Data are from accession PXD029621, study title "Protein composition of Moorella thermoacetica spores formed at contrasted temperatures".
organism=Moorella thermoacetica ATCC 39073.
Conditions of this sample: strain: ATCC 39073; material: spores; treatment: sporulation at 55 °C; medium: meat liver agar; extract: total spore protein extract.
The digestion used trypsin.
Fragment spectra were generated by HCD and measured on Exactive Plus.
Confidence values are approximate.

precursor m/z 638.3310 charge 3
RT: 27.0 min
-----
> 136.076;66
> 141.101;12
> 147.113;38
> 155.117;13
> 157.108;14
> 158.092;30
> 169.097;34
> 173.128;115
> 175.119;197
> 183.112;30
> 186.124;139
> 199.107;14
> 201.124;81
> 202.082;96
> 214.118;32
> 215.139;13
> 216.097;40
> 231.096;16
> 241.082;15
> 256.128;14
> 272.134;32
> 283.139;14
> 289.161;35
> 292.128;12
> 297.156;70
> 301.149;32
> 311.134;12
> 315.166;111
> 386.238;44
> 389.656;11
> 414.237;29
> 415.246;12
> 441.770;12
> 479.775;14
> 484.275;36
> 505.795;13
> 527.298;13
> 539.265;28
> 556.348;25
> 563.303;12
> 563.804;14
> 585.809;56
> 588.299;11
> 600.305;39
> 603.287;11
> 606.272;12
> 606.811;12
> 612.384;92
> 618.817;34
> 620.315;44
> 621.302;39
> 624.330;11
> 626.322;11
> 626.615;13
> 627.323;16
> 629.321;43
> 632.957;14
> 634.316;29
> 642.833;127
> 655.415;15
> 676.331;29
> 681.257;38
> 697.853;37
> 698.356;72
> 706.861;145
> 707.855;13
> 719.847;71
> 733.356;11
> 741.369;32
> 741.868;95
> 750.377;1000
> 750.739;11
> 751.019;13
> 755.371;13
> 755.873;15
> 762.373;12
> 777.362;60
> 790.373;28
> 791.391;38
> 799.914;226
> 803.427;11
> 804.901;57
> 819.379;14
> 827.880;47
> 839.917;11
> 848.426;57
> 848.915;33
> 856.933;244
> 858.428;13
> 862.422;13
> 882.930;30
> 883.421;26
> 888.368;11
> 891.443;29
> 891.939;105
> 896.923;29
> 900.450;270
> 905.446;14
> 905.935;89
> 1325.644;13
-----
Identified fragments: 175.119 y1 +R; 289.161 y2 +N; 612.384 y5 +PLI; 441.770 y7++ +NR; 505.795 y8++ +Q; 585.809 y9++ +C[+57.0215]; 642.833 y10++ +N; 706.861 y11++ +Q; 750.377 y12++ +S; 799.914 y13++ +V; 856.933 y14++ +N; 900.450 y15++ +S; 201.124 b2 +LS; 315.166 b3 +N; 414.237 b4 +V; 629.321 b6 +SQ; 157.108 y1-H2O; 158.092 y1-NH3; 272.134 y2-NH3; 634.316 y10-NH3++; 698.356 y11-NH3++; 741.369 y12-H2O++; 741.868 y12-NH3++; 791.391 y13-NH3++; 848.426 y14-NH3++; 891.443 y15-H2O++; 891.939 y15-NH3++; 183.112 b2-H2O; 297.156 b3-H2O; 173.128 a2; 386.238 a4; 186.124 internal NV-CO; 202.082 internal SN; 214.118 internal NV; 216.097 internal SQ; 283.139 internal SNV-H2O; 301.149 internal SNV
Interpretation: LSNVSQNC[+57.0215]QNRPLINR
Conf.: 99%
Also possible: nothing close
Modified residues: carbamidomethylation on C8; Chemical formula: C77H133N29O26S; Calculated monoisotopic mass: 1911.9697 Da; Mass error: +0.8 ppm; Explained intensity: 72%; Bond coverage: 12 of 15; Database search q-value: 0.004; Protein: 5-methyltetrahydrofolate:corrinoid/iron-sulfur protein co-methyltransferase (acsE, Q46389); Species: Moorella thermoacetica; Precursor neutral mass: 1911.971 Da; Cleavage: one end was not made by the enzyme; Residues whose order the peaks leave open: N10-R11, P12-I14